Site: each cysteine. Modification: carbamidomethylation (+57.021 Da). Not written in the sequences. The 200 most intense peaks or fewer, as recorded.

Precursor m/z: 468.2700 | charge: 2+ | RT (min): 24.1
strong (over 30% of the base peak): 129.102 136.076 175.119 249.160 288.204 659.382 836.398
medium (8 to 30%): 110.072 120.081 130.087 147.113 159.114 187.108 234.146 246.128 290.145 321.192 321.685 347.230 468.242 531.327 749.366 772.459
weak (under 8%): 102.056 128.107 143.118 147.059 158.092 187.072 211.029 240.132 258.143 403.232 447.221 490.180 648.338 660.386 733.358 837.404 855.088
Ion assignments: [(136.076, "imm Y"), (158.092, "y1-NH3"), (175.119, "y1"), (249.160, "a2"), (288.204, "y2"), (321.192, "y5-H2O²⁺"), (321.685, "y5-NH3²⁺"), (403.232, "y3"), (531.327, "y4"), (648.338, "b5"), (659.382, "y5"), (660.386, "y5 iso1")]
Putative peptide: YIQKDLR - confident, 99%
Elemental formula: C42H70N12O12
Explained intensity: 50%
Bond coverage: 5 of 6
Precursor neutral mass: 934.525 Da

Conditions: This one is from Homo sapiens. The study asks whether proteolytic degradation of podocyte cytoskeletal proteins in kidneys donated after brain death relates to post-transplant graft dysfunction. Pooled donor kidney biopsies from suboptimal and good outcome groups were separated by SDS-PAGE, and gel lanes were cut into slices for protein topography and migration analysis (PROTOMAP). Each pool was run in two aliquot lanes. Sample details: run type: fraction series; material: kidney cortex biopsy, pooled; fraction: gel slice 17. The sample was digested using trypsin. The experiment used Q Exactive HF as its mass spectrometer.